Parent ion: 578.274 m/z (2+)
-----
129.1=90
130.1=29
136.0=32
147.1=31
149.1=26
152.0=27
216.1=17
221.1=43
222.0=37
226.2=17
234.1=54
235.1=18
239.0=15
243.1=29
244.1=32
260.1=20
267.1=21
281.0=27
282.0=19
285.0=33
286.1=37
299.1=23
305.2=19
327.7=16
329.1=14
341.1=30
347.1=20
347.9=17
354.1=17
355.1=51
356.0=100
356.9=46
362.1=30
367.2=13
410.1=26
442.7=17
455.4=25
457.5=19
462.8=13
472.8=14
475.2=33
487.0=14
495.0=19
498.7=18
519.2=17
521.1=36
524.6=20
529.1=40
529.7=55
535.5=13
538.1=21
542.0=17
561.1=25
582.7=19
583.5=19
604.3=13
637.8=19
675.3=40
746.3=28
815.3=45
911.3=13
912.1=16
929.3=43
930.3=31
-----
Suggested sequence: KNS[Phospho]AAELGASK 0.99
PTMs: phosphorylation on S3
Chemical formula: C44H79N14O20P
Species: Mus musculus
Observed mass: 1154.533 Da
Order not shown by the fragments: K1-N2
Annotated peaks: 129.1 (y1-H2O); 147.1 (y1); 234.1 (y2); 243.1 (b2); 305.2 (y3); 341.1 (b6^2+); 362.1 (y4); 410.1 (b3); 475.2 (y5); 529.7 (parent-H3PO4^2+); 604.3 (y6); 675.3 (y7); 746.3 (y8); 815.3 (y9-H3PO4); 911.3 (b10-H3PO4); 929.3 (y10-H3PO4); 930.3 (y10-H3PO4 isotope)

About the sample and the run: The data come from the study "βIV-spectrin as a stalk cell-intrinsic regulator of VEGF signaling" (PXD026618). The sample was obtained from Mus musculus. Recorded for this sample: material: endothelial cells; extract: phosphopeptide enrichment, TiO2. Data acquired on Orbitrap Fusion Lumos. Fragment masses are of low resolution, good to about 0.5 m/z.